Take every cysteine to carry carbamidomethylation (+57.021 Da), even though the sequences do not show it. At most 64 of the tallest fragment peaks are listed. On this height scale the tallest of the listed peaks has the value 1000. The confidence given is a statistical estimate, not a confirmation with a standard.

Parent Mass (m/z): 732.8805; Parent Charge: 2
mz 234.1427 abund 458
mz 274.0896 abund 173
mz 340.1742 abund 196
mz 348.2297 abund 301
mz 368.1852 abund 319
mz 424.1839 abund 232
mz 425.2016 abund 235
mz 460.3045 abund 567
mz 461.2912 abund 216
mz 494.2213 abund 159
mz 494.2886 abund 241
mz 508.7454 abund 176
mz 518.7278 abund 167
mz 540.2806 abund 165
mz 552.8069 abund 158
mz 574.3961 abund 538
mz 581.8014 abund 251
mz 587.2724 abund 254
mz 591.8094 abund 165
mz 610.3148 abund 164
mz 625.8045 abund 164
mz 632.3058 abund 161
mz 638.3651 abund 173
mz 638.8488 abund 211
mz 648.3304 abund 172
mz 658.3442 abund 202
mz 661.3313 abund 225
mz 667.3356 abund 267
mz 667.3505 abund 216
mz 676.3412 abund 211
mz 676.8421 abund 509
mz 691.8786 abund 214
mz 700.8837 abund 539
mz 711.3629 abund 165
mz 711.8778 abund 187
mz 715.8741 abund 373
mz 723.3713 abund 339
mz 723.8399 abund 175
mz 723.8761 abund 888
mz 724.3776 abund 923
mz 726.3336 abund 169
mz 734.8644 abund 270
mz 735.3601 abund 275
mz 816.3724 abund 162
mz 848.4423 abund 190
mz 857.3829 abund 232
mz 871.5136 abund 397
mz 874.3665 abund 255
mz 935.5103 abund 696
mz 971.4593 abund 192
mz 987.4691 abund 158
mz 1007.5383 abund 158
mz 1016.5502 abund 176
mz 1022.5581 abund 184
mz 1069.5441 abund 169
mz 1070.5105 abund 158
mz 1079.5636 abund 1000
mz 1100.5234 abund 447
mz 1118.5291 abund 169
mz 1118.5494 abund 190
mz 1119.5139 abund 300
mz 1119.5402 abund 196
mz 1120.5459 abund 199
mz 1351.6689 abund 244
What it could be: {"LGGGTGSGM(+15.99)GTLLISK": 0.50, "LGGGTGSGM(+15.99)GTLLLSK": 0.50}
Mass alone cannot separate the I and L versions.
Measured neutral mass: 1463.746 Da
Fragment annotation (top candidate):
- 234.1427: y2
- 368.1852: b5-H2O
- 425.2016: b6-H2O
- 460.3045: y4
- 540.2806: y11(2+)
- 581.8014: y12-H2O(2+)
- 587.2724: b8
- 610.3148: y13-H2O(2+)
- 667.3356: y15-H2O(2+)
- 676.3412: y15(2+)
- 700.8837: p-CH4SO(2+)
- 723.8761: p-H2O(2+)
- 724.3776: p-NH3(2+)
- 871.5136: y9-CH4SO
- 874.3665: b11-H2O
- 935.5103: y9
- 1022.5581: y10
- 1079.5636: y11
- 1100.5234: b13-H2O
- 1118.5494: b13
- 1351.6689: y15

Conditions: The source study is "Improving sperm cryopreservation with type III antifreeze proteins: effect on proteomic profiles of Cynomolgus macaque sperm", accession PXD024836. Sample details: organism: Macaca fascicularis; material: sperm. Enzymatic digestion was performed using trypsin. Measured on timsTOF Pro.